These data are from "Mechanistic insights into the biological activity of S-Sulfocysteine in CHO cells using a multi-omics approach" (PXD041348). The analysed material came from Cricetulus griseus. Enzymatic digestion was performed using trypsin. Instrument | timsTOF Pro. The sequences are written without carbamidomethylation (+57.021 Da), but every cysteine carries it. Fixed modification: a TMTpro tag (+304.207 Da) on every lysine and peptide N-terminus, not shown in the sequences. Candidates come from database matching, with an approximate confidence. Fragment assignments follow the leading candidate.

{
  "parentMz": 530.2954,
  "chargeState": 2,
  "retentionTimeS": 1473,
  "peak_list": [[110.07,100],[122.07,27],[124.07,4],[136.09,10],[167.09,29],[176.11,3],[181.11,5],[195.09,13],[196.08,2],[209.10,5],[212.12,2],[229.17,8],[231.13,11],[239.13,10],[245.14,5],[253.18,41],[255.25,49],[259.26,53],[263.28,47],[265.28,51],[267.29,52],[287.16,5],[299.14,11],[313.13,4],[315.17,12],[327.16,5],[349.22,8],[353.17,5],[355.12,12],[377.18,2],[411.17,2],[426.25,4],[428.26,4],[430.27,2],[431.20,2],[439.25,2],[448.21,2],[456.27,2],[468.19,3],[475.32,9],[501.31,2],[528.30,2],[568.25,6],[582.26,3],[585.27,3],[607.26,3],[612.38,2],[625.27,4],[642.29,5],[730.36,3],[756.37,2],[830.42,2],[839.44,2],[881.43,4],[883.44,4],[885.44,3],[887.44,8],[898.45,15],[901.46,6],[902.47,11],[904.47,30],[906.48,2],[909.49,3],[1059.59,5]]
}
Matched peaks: 377.18 [y3], 448.21 [y4], 585.27 [y5], 642.29 [y6], 475.32 [b2], 612.38 [b3], 568.25 [y5-NH3], 625.27 [y6-NH3], 1059.59 [parent], 110.07 [imm H]
Suggested sequence: LGHASDR
Estimated confidence: likely, 80%
Close rivals: LGHSGER, unlikely, 10%
Another sequence also explains some of the peaks.